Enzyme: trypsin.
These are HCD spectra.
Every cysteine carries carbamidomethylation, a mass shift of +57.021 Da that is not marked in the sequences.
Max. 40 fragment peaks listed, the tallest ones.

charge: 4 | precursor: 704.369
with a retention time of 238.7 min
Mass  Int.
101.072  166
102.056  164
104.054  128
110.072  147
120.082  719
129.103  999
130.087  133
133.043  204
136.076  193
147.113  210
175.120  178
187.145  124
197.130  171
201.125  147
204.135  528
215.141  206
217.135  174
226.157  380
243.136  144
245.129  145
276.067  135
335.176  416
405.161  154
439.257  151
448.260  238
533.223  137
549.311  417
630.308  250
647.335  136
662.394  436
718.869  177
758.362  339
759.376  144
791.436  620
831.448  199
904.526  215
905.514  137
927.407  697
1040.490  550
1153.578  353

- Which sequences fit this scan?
  KFFTQCDILPKPFCQLEITLMGK, 0.99

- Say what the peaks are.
  129.103 = y1-H2O, 120.082 = immonium F, 927.407 = b7, 791.436 = y7, 1040.490 = b8, 204.135 = y2, 662.394 = y6, 549.311 = y5, 335.176 = y3, 226.157 = internal PK, 1153.578 = b9, 630.308 = internal PKPFC, 448.260 = y4, 904.526 = y8, 147.113 = y1, 215.141 = internal IT, 133.043 = immonium C(cam), 831.448 = y14 2+, 718.869 = y12 2+, 217.135 = internal PF-CO, 197.130 = internal IT-H2O, 101.072 = immonium Q, 102.056 = immonium E, 405.161 = internal PFC, 439.257 = internal DILP, 245.129 = internal PF, 243.136 = internal LE, 533.223 = internal PFCQ, 276.067 = internal CD, 130.087 = y1-NH3, 104.054 = immonium M, 187.145 = internal IT-CO

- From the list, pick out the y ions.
  y1, y2, y3, y4, y5, y6, y7, y8, y12 and y14.

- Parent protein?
  Cullin-5 (CUL5, Q93034), residues 99 to 121.